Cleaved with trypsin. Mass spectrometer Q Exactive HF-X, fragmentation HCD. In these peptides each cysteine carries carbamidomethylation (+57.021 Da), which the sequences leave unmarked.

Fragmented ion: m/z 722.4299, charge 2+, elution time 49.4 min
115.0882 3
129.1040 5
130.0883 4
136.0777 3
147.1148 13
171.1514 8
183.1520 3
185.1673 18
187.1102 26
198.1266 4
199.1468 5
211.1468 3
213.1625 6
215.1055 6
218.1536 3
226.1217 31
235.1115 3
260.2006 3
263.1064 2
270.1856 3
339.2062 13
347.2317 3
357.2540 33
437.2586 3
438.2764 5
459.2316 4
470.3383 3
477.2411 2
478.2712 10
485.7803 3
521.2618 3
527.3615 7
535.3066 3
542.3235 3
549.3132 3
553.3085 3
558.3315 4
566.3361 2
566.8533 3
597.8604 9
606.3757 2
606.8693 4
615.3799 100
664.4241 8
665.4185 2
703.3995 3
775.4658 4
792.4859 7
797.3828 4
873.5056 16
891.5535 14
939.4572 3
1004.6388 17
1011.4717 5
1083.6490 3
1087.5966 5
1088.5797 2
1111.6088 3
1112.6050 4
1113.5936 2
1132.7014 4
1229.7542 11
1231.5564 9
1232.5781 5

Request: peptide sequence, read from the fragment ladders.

A neutral mass of 1442.845 Da follows from the precursor at m/z 722.4299 with charge 2+.

Start at 19.018 (water plus a proton) and follow the y series from the C-terminus:
y1 147.1148: +128.0970 = K
y2 260.2006: +113.0858 = L/I
y3 357.2540: +97.0534 = P
y4 470.3383: +113.0843 = L/I
y5 527.3615: +57.0232 = G
y6 664.4241: +137.0626 = H
y7 792.4859: +128.0618 = Q
y8 891.5535: +99.0676 = V
y9 1004.6388: +113.0853 = L/I
y10 1132.7014: +128.0626 = Q
y11 1229.7542: +97.0528 = P
Delta mass, final y ion to intact peptide (MH+): 214.10 = a gap (could be D + V, in either order)

b ions: N-terminus first, starting mass one proton (1.007):
b2 215.1055: +214.0982 = a gap (could be D + V, in either order)
b ion 553.3085: +338.2030 = an unresolved gap
b ion 1087.5966: +534.2881 = an unresolved gap
Beyond the last b ion, up to the whole peptide (MH+, less water): 338.25 = an unresolved gap

Partial sequence: [214.0982 Da]PQLVQHGLPLK. Each L may be isoleucine.

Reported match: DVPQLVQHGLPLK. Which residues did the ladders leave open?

214.0982 Da is DV, whose residues add up to 214.095.
The peptide's calculated mass is 1442.825 Da.

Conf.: confident, 99%
Assigned peaks: y1-H2O at 129.1040, y1-NH3 at 130.0883, y1 at 147.1148, internal LP-CO at 183.1520, internal LV-CO at 185.1673, a2 at 187.1102, internal PQ-CO at 198.1266, internal LP at 211.1468, internal LV at 213.1625, b2 at 215.1055, internal PQ at 226.1217, y2 at 260.2006, internal PQL at 339.2062, y3 at 357.2540, internal VPQL at 438.2764, y4 at 470.3383, y5 at 527.3615, b5 at 553.3085, internal PQLVQ at 566.3361, y10++ at 566.8533, y11-NH3++ at 606.8693, y11++ at 615.3799, y6 at 664.4241, internal PQLVQH at 703.3995, y7 at 792.4859, y8 at 891.5535, y9 at 1004.6388, b10 at 1087.5966, y10 at 1132.7014, y11 at 1229.7542